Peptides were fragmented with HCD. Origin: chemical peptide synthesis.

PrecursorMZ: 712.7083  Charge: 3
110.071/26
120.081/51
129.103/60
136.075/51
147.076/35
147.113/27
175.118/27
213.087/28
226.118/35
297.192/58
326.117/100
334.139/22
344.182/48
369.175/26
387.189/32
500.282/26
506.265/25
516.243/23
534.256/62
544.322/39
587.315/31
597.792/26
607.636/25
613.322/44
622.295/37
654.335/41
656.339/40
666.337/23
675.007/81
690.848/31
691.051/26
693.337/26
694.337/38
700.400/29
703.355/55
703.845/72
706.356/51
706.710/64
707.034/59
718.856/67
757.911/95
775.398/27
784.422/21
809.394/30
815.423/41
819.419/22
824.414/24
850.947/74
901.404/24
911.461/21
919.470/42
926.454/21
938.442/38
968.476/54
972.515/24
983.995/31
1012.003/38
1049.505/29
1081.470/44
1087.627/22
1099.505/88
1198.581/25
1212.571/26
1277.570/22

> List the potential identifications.
IGGAHADTRDSLLELSPVER
Conf.: 99%

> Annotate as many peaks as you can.
y13++ (757.911) | y19+++ (675.007) | y15++ (850.947) | b14++ (718.856) | precursor-H2O+++ (706.710) | precursor-NH3+++ (707.034) | y16++ (919.470) | y14++ (815.423) | b13++ (654.335) | y19++ (1012.003) | b7+ (622.295) | y5+ (587.315) | y6+ (700.400) | b15++ (775.398) | y1+ (175.118) | y4+ (500.282) | H immonium (110.071) | b12++ (597.792)